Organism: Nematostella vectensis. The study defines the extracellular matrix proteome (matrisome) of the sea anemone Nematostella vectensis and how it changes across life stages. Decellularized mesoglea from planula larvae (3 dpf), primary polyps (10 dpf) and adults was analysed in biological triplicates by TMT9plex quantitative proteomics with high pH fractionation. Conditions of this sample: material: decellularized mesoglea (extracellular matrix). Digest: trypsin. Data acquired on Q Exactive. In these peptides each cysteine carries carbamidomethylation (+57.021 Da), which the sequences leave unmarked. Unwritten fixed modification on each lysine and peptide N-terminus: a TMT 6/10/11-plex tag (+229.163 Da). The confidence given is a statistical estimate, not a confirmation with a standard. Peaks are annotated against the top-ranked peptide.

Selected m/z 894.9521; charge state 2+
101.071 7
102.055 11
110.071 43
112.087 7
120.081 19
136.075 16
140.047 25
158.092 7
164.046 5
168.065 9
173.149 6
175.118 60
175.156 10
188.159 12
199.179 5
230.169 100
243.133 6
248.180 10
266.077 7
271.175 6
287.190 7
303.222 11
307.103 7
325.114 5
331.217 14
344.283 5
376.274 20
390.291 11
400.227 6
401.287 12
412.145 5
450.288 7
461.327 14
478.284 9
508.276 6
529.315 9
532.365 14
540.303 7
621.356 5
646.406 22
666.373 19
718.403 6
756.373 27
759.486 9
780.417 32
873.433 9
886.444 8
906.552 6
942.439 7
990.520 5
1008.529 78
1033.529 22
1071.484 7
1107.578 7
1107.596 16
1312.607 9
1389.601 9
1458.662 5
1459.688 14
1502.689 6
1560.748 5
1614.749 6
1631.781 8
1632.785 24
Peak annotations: 175.12 y1 +R, 401.29 y3 +LI, 718.40 y6 +STE, 1033.53 y8 +WE, 1458.66 y11 +FYD, 331.22 b1 +T, 478.28 b2 +F, 756.37 b4 +YD, 942.44 b5 +W, 1071.48 b6 +E, 1614.75 b11, 158.09 y1-NH3, 271.18 y2-NH3, 303.22 a1, 450.29 a2, 886.44 precursor-NH3 2+, 102.06 imm E, 112.09 imm R-NH3, 120.08 imm F, 136.08 imm Y, 230.17 cleaved tag
Ranked matches:
1) TFYDWESTELIR [near certain]
Mods: only the fixed ones
Elemental formula: C80[13C]4H122N17[15N]O25
Theoretical neutral mass: 1787.8933 Da
Precursor error: -2.0 ppm
Explained intensity: 40%
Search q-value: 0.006
Source protein: Coatomer subunit beta' (NEMVEDRAFT_v1g239070, A7RL77)
Residues: 447-458
Organism: Nematostella vectensis
Neutral mass: 1787.890 Da
Peptide ends: one end was not made by the enzyme
Stretches of unproven order: Y3-D4, S7-E9